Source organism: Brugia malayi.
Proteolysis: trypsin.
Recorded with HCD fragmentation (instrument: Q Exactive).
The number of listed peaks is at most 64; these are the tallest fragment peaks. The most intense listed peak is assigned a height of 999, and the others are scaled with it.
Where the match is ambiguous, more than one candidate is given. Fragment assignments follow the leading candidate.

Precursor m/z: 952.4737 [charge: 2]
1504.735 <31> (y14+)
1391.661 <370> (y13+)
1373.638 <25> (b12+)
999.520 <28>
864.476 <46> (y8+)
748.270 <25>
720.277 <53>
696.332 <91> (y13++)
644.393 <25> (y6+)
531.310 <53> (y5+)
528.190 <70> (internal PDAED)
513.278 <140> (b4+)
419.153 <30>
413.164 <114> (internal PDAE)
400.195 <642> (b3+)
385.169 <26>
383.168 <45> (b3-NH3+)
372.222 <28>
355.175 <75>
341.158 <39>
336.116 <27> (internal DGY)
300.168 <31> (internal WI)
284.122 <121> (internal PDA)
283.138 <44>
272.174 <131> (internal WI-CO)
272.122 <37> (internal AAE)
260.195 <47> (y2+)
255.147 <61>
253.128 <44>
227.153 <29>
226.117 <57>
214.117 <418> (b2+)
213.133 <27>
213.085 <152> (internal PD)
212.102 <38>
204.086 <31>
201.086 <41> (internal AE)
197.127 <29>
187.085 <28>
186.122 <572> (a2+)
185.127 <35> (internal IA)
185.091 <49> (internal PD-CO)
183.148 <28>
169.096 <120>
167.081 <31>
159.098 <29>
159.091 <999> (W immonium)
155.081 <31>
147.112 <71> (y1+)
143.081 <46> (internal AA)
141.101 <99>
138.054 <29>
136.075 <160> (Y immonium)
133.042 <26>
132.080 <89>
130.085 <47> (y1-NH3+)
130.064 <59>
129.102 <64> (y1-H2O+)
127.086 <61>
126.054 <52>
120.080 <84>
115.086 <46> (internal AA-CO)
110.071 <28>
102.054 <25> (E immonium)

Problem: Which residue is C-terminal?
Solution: Lysine (K).

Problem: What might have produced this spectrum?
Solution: NVWIPDAEDGYIAAEIK
Certainty: 0.99
Other possibilities: -

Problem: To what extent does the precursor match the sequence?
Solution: theoretical_mz=952.4754; error=-1.8 ppm.